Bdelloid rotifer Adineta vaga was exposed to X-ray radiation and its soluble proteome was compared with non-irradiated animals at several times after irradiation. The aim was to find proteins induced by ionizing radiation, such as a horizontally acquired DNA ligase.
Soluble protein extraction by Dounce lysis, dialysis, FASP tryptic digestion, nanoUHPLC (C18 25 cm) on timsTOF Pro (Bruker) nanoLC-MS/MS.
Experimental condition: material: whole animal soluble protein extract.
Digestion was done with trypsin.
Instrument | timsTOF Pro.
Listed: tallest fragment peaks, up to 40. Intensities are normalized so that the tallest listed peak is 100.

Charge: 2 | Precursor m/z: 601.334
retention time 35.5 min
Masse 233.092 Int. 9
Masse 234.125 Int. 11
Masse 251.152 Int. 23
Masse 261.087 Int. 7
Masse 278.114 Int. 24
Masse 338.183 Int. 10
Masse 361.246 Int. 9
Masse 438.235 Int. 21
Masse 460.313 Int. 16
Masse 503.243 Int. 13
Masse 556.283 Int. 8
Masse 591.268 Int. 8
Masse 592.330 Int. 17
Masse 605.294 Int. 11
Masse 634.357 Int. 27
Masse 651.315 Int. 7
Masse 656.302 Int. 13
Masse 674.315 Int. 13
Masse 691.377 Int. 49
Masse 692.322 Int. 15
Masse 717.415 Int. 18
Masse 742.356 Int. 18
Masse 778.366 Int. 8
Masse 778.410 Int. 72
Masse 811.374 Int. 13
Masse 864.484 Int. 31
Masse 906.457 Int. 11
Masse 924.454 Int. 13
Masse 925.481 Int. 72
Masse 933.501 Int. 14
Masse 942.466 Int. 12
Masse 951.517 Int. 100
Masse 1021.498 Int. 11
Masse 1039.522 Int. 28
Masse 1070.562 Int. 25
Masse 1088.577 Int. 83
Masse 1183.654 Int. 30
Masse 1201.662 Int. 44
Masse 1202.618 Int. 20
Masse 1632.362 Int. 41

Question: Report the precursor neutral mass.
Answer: Computed: 1200.653 Da. Method: (m/z − 1.00728) × 2.

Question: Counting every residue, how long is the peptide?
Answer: Number of residues: 11.

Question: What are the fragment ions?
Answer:
251.152,b2+
338.183,b3+
361.246,y3+
460.313,y4+
556.283,b5+
592.330,p-H2O++
717.415,y7+
742.356,b7+
864.484,y8+
924.454,b9-H2O+
933.501,y9-H2O+
942.466,b9+
951.517,y9+
1070.562,y10-H2O+
1088.577,y10+
1201.662,p+

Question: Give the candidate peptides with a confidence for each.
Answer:
1. IHSFAADVTIK (high, 99%)

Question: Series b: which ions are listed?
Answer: b2, b3, b5, b7 and b9.